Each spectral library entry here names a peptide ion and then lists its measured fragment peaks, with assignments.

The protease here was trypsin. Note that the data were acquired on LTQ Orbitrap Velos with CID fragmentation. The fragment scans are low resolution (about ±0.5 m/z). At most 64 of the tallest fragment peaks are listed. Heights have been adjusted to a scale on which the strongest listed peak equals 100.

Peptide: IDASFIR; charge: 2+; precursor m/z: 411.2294
175.17 3 y1
183.09 7
201.13 10 a2
209.06 2
223.03 1
229.08 39 b2
253.11 3
263.13 2
267.18 3
279.09 2
281.15 1
288.18 4 y2
293.09 2
295.06 2
297.13 2
299.39 1
300.14 9 b3
305.18 3
306.99 2
309.17 8
311.13 2
321.14 2
323.16 10
331.17 1
333.19 2
337.20 2
339.07 2
341.17 3
347.19 2
349.18 6
351.12 10
352.10 2
353.13 9
365.17 7
367.15 5
369.17 11 b4-H2O
375.15 5
381.17 1
383.26 3
387.22 4 b4
388.51 2
392.37 5
393.20 46
394.25 4
396.90 2
402.22 43 precursor-H2O++
404.77 3
435.27 17 y3
436.34 2 y3 iso1
502.64 2
509.97 11
522.34 17 y4
523.41 1 y4 iso1
534.22 3 b5
545.48 1
558.55 2
566.25 2
567.09 2
575.39 1
593.38 100 y5
594.38 6 y5 iso1
690.39 2 y6-H2O
708.42 27 y6
709.44 3 y6 iso1
ID confidence: 0.99